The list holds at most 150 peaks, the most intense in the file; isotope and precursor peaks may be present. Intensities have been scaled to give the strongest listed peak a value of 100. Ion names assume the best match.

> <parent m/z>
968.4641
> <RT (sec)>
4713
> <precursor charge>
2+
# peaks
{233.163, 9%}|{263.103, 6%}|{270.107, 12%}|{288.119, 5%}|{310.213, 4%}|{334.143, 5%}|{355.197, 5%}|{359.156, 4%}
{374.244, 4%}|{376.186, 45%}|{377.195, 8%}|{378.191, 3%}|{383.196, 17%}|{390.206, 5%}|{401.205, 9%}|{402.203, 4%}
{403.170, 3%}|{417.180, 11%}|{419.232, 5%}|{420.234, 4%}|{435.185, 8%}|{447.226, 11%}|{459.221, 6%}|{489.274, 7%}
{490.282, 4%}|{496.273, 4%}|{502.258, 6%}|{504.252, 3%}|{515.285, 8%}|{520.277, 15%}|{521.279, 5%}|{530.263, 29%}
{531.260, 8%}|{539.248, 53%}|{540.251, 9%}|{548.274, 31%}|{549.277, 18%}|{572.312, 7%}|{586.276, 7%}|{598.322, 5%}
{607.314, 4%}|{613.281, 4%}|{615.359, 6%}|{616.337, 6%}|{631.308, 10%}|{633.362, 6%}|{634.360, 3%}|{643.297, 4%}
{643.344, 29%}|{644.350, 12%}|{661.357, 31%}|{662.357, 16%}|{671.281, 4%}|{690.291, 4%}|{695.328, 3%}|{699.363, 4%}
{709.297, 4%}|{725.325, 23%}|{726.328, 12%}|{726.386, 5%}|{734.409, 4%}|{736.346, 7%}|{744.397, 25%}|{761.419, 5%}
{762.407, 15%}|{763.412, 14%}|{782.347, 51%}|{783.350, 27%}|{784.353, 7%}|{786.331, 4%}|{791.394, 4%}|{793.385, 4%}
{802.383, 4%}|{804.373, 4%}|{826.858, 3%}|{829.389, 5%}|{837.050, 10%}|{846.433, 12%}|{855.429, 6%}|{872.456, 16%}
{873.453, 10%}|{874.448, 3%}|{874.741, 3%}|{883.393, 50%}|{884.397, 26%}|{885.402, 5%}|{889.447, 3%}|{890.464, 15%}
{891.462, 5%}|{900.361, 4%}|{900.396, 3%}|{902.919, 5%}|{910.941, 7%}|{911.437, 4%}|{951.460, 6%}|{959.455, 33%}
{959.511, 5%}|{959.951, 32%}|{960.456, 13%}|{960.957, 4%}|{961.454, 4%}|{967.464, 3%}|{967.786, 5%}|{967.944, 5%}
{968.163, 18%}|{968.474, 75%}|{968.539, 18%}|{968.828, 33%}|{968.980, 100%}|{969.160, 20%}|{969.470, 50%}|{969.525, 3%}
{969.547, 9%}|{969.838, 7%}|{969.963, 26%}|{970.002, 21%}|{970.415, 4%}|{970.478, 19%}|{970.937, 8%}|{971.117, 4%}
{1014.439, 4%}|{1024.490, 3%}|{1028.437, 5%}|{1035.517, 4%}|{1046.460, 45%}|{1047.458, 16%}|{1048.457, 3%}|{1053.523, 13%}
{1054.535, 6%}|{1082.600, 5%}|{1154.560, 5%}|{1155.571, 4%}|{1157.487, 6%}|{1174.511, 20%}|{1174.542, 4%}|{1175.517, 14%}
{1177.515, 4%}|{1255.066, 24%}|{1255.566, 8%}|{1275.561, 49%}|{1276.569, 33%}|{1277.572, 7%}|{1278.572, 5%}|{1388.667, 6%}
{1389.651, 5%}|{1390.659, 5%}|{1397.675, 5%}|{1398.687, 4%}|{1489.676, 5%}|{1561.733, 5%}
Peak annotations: [(539.248, "y4"), (782.347, "y6"), (883.393, "y7"), (1275.561, "y10"), (376.186, "b3"), (1046.460, "y8"), (959.455, "precursor-H2O(2+)"), (1276.569, "y10 13C"), (959.951, "precursor-H2O(2+) 13C"), (548.274, "b5"), (661.357, "b6"), (530.263, "b5-H2O"), (643.344, "b6-H2O"), (783.350, "y6 13C"), (884.397, "y7 13C"), (744.397, "b7-H2O"), (725.325, "y5"), (1174.511, "y9"), (549.277, "b5 13C"), (1047.458, "y8 13C"), (662.357, "b6 13C"), (872.456, "b8-H2O"), (520.277, "a5"), (762.407, "b7"), (890.464, "b8"), (763.412, "b7 13C"), (1175.517, "y9 13C"), (960.456, "precursor-H2O(2+) 13C2"), (1053.523, "b9"), (726.328, "y5 13C"), (644.350, "b6-H2O 13C"), (270.107, "int. DAT-H2O"), (447.226, "b4"), (873.453, "b8-H2O 13C"), (540.251, "y4 13C"), (401.205, "int. DATL"), (233.163, "a2"), (435.185, "int. FDAT"), (784.353, "y6 13C2"), (1277.572, "y10 13C2"), (736.346, "y12-H2O(2+)"), (1388.667, "y11"), (1054.535, "b9 13C"), (263.103, "int. FD"), (633.362, "a6"), (1157.487, "y9-NH3"), (885.402, "y7 13C2"), (1154.560, "b10"), (521.279, "a5 13C"), (902.919, "y15-H2O(2+)"), (419.232, "a4"), (829.389, "y14-H2O(2+)"), (1489.676, "y12"), (891.462, "b8 13C"), (1028.437, "y8-H2O"), (1397.675, "b12"), (1278.572, "y10 13C3"), (288.119, "int. DAT"), (734.409, "a7"), (1035.517, "b9-H2O"), (960.957, "precursor-H2O(2+) 13C3"), (1155.571, "b10 13C"), (359.156, "y3-NH3"), (1398.687, "b12 13C"), (634.360, "a6 13C"), (1048.457, "y8 13C2")]
Candidate: LFDATLTQYTGWYNDK
Confidence in the match: 99%
Calculated monoisotopic mass: 1934.9050 Da | Bond coverage: 10 of 15 | Residues whose order the peaks leave open: L1-D3, Y13-K16

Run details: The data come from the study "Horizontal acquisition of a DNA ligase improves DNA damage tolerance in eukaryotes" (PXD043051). Derived from Adineta vaga. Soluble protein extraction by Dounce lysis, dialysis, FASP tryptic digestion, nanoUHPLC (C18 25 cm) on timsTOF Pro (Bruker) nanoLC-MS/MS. Recorded for this sample: material: whole animal soluble protein extract. Enzymatic digestion was performed using trypsin. The instrument was timsTOF Pro.